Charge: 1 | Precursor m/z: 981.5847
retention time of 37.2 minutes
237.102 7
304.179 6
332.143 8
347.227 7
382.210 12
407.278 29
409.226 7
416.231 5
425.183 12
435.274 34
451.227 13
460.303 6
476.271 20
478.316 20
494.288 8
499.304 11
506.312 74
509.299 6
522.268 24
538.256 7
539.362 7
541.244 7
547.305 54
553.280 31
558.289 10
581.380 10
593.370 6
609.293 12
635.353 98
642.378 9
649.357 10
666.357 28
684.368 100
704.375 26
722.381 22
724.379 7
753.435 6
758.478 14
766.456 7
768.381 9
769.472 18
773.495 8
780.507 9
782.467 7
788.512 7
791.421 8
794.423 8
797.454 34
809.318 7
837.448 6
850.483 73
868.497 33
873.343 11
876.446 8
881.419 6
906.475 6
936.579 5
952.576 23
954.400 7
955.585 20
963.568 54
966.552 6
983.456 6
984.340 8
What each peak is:
347.227 → y3 +SKL
476.271 → y4 +E
547.305 → y5 +A
684.368 → y6 +H
797.454 → y7 +I
868.497 → y8 +A
435.274 → b4
506.312 → b5 +A
635.353 → b6 +E
722.381 → b7 +S
850.483 → b8 +K
666.357 → y6-H2O
704.375 → b7-H2O
407.278 → a4
478.316 → a5
963.568 → precursor-H2O
425.183 → internal-HAES
451.227 → internal-IHAE
Leading candidate: IAIHAESKL
ID confidence: 0.99
Not ruled out: n/a
Mods: none
Residues the ladder does not order: none

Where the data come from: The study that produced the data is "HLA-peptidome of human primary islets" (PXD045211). Sampled organism(s): Homo sapiens. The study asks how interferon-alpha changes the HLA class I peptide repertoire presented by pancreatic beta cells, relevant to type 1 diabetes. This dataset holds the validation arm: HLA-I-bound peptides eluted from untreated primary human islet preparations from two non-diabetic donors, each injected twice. Sample conditions: material: pancreatic islets; clinical group: non-diabetic donor; treatment: none (untreated); extract: HLA class I-bound peptides (W6/32 immunoprecipitation). Protease digestion: not performed. Acquisition was done on timsTOF SCP.